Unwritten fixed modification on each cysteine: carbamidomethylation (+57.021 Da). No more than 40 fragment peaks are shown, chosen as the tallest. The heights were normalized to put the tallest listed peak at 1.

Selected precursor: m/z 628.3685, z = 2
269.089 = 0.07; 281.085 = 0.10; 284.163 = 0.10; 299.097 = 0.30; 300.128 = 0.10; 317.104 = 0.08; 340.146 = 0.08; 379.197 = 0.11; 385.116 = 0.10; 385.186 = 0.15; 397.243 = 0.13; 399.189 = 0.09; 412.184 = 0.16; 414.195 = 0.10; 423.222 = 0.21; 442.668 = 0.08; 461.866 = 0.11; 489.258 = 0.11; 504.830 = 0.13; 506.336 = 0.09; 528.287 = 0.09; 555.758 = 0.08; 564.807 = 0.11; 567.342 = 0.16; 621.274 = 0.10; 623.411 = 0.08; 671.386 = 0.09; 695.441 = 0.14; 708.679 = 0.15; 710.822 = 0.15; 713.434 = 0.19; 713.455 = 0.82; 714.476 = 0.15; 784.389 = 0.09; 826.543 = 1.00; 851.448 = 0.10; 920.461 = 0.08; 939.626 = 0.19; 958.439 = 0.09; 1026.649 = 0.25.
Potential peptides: {"DNSIIPSVLIGK": "90%"}
Elemental formula: C56H98N14O18
Mass error: +3.3 ppm
Bonds covered: 4 of 11
Residues whose order the peaks leave open: D1-N2, P6-K12
Identified fragments:
269.089 = 0.07 (n/a); 281.085 = 0.10 (n/a); 284.163 = 0.10 (PSV internal); 299.097 = 0.30 (b3-H2O); 300.128 = 0.10 (n/a); 317.104 = 0.08 (b3); 340.146 = 0.08 (n/a); 379.197 = 0.11 (n/a); 385.116 = 0.10 (n/a); 385.186 = 0.15 (n/a); 397.243 = 0.13 (IPSV internal); 399.189 = 0.09 (n/a); 412.184 = 0.16 (b4-H2O); 414.195 = 0.10 (n/a); 423.222 = 0.21 (n/a); 442.668 = 0.08 (n/a); 461.866 = 0.11 (n/a); 489.258 = 0.11 (n/a); 504.830 = 0.13 (y10-H2O++); 506.336 = 0.09 (n/a); 528.287 = 0.09 (n/a); 555.758 = 0.08 (n/a); 564.807 = 0.11 (n/a); 567.342 = 0.16 (n/a); 621.274 = 0.10 (n/a); 623.411 = 0.08 (n/a); 671.386 = 0.09 (n/a); 695.441 = 0.14 (y7-H2O); 708.679 = 0.15 (n/a); 710.822 = 0.15 (n/a); 713.434 = 0.19 (n/a); 713.455 = 0.82 (y7); 714.476 = 0.15 (n/a); 784.389 = 0.09 (n/a); 826.543 = 1.00 (y8); 851.448 = 0.10 (n/a); 920.461 = 0.08 (n/a); 939.626 = 0.19 (y9); 958.439 = 0.09 (n/a); 1026.649 = 0.25 (y10).

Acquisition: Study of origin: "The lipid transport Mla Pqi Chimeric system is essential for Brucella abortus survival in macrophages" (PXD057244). The biological source of the sample is Brucella abortus. The sample was digested using trypsin. Instrument = timsTOF Pro.